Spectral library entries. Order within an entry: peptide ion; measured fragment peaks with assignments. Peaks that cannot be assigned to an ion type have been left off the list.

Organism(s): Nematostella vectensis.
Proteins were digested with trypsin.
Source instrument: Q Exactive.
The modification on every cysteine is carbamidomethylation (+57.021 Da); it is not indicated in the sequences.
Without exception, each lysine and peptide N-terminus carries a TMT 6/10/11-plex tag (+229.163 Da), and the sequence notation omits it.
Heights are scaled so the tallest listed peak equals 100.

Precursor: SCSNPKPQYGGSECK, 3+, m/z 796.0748
226.118 <7%> = int PQ
230.169 <93%> = intact tag
317.201 <10%> = b1
376.275 <12%> = y1
477.232 <7%> = b2
536.306 <17%> = y2
564.263 <11%> = b3
650.310 <9%> = a4
678.306 <34%> = b4
790.069 <8%> = parent-H2O(3+)
809.399 <10%> = y5
866.421 <28%> = y6
1029.484 <23%> = y7
1104.621 <38%> = a6
1132.615 <100%> = b6
1254.594 <76%> = y9
1329.728 <8%> = a8
1357.727 <21%> = b8
1492.795 <12%> = a9
1520.787 <10%> = b9
1708.904 <27%> = y11
2070.006 <6%> = y14
Confidence: 0.99

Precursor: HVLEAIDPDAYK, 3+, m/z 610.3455
102.055 <10%> = immonium E
110.071 <46%> = immonium H
136.075 <10%> = immonium Y
185.091 <25%> = int DP-CO
213.086 <45%> = int DP
229.117 <6%> = int ID
230.169 <52%> = intact tag
233.652 <9%> = b2(2+)
243.133 <7%> = int LE
284.123 <21%> = int PDA
328.113 <16%> = int DPD
339.233 <7%> = a1
367.228 <57%> = b1
376.275 <77%> = y1
438.301 <7%> = a2
466.296 <69%> = b2
539.338 <62%> = y2
579.380 <46%> = b3
680.427 <12%> = a4
708.422 <53%> = b4
725.400 <41%> = y4
779.459 <100%> = b5
822.453 <75%> = y5
892.544 <10%> = b6
937.481 <10%> = y6
1007.569 <24%> = b7
Confidence: 0.99

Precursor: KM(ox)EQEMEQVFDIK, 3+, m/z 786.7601
120.081 <27%> = immonium F
230.169 <95%> = intact tag
376.274 <91%> = y1
489.358 <100%> = y2
559.431 <21%> = a1
604.384 <44%> = y3
751.453 <80%> = y4
799.503 <20%> = b3-CH4SO
850.520 <24%> = y5
927.564 <16%> = b4-CH4SO
978.582 <13%> = y6
1056.607 <55%> = b5-CH4SO
1120.604 <25%> = b5
1187.646 <27%> = b6-CH4SO
1316.688 <60%> = b7-CH4SO
1380.686 <26%> = b7
1444.746 <76%> = b8-CH4SO
1480.750 <11%> = a8
1508.744 <34%> = b8
1543.816 <16%> = b9-CH4SO
1805.907 <14%> = b11-CH4SO
Confidence: 0.95

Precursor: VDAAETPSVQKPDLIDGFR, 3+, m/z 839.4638
120.081 <8%> = immonium F
158.092 <7%> = y1-NH3
175.118 <32%> = y1
185.091 <4%> = int PS
213.086 <3%> = int PD
230.169 <64%> = intact tag
301.242 <14%> = a1
326.169 <3%> = int PDL
329.237 <17%> = b1
362.181 <4%> = y3-NH3
379.207 <100%> = y3
444.264 <36%> = b2
477.207 <3%> = y4-NH3
494.233 <3%> = y4
515.300 <11%> = b3
586.337 <13%> = b4
715.379 <23%> = b5
720.401 <29%> = y6
798.415 <5%> = b6-H2O
816.426 <21%> = b6
932.479 <22%> = y8
1000.510 <4%> = b8
1289.737 <7%> = y9
1417.794 <6%> = y10
1556.897 <7%> = a11
1584.892 <18%> = b11
1700.945 <15%> = y13
1796.972 <17%> = b13
1801.989 <5%> = y14
2073.109 <5%> = y17
2138.167 <12%> = b16
2188.129 <4%> = y18
Confidence: 0.99

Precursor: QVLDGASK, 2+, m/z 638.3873
230.169 <100%> = intact tag
330.232 <12%> = a1
358.227 <38%> = b1
376.274 <14%> = y1
429.301 <8%> = a2
457.296 <21%> = b2
463.306 <13%> = y2
570.379 <11%> = b3
591.364 <42%> = y4
685.405 <39%> = b4
706.390 <16%> = y5
742.429 <6%> = b5
813.466 <7%> = b6
819.474 <19%> = y6
918.544 <18%> = y7
Confidence: 0.99

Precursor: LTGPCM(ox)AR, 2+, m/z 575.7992
112.087 <14%> = immonium R-NH3
158.092 <24%> = y1-NH3
175.118 <70%> = y1
229.129 <15%> = y2-NH3
230.169 <100%> = intact tag
246.155 <16%> = y2
315.258 <34%> = a1
343.253 <52%> = b1
444.300 <24%> = b2
501.321 <50%> = b3
586.274 <11%> = y5-CH4SO
598.374 <11%> = b4
643.295 <25%> = y6-CH4SO
730.409 <19%> = a5
744.342 <61%> = y7-CH4SO
758.402 <36%> = b5
808.340 <11%> = y7
841.440 <27%> = b6-CH4SO
Confidence: 0.99